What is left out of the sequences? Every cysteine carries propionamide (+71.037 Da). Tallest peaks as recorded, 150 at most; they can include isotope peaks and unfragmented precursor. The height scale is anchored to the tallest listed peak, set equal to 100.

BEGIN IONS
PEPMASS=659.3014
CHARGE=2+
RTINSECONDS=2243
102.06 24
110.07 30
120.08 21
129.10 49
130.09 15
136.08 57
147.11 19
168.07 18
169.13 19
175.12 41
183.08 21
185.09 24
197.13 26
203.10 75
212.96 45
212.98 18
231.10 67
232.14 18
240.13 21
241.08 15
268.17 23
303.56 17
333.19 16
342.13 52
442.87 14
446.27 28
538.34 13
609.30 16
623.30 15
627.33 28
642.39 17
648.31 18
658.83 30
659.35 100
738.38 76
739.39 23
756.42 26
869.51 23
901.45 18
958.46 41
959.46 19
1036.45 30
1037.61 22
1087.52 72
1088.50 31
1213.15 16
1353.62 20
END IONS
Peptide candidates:
1. TEEGYYEITGR (prob. 99%)
PTMs: none | Error: -0.2 ppm | Intensity explained: 44% | Bond coverage: 8 of 10 | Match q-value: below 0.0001 | Order not shown by the fragments: T1-E2, Y6-E7
Fragment ions:
| m/z | ion |
|---|---|
| 102.06 | imm E |
| 136.08 | imm Y |
| 175.12 | y1 |
| 203.10 | a2 |
| 231.10 | b2 |
| 232.14 | y2 |
| 333.19 | y3 |
| 342.13 | b3-H2O |
| 446.27 | y4 |
| 738.38 | y6 |
| 739.39 | y6 13C |
| 901.45 | y7 |
| 958.46 | y8 |
| 959.46 | y8 13C |
| 1087.52 | y9 |

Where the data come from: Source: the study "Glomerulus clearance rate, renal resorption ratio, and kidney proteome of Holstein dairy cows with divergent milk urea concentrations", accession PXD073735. Organism(s): Bos taurus. Sample conditions: strain: German Holstein; material: kidney cortex and medulla; medium: total mixed ration, 15% crude protein. Digestion enzyme: trypsin. The instrument in this experiment was Q Exactive HF.